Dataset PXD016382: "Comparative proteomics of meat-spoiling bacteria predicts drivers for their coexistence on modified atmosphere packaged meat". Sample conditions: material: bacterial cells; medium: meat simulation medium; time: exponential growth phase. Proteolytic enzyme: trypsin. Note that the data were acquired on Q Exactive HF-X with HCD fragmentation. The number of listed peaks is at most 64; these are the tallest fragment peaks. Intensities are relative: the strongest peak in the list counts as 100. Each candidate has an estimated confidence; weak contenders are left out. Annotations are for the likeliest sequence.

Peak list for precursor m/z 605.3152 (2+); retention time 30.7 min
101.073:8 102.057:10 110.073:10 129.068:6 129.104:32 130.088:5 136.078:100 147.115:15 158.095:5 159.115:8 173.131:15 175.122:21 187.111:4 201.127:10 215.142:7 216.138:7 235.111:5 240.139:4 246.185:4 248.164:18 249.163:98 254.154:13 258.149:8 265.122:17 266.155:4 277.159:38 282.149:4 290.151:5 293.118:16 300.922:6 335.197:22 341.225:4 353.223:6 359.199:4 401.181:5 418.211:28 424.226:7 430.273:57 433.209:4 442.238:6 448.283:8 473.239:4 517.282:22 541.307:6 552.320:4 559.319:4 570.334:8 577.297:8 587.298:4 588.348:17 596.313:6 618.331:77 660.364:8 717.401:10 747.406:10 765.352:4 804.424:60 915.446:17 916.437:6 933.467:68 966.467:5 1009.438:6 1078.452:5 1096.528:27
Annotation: 147.115: y1 +K; 246.185: y2 +V; 430.273: y4 +PS; 559.319: y5 +E; 660.364: y6 +T; 747.406: y7 +S; 804.424: y8 +G; 933.467: y9 +E; 1096.528: y10 +Y; 277.159: b2 +IY; 129.104: y1-H2O; 130.088: y1-NH3; 541.307: y5-H2O; 915.446: y9-H2O; 916.437: y9-NH3; 249.163: a2; 596.313: precursor-H2O^2; 159.115: internal SV-CO; 187.111: internal SV; 265.122: internal YE-CO; 293.118: internal YE; 102.057: imm E; 136.078: imm Y
Ranked matches:
1) IYEGSTEPSVK [0.99]
Monoisotopic mass: 1208.5925 Da; Precursor mass error: +19.3 ppm; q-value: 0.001; Source protein: Multiple sugar-binding transporter ATP-binding protein (msmX, A0A1D2L625); Taxon: Brochothrix thermosphacta; Order not shown by the fragments: P8-S9
Probable second peptide in the scan: SKEQYEEDSVTVQDR (3+, m/z 604.96): 175.122: y1; 216.138: b2; 290.151: y2; 418.211: y3; 473.239: b4; 517.282: y4; 618.331: y5; 717.401: y6; 765.352: b6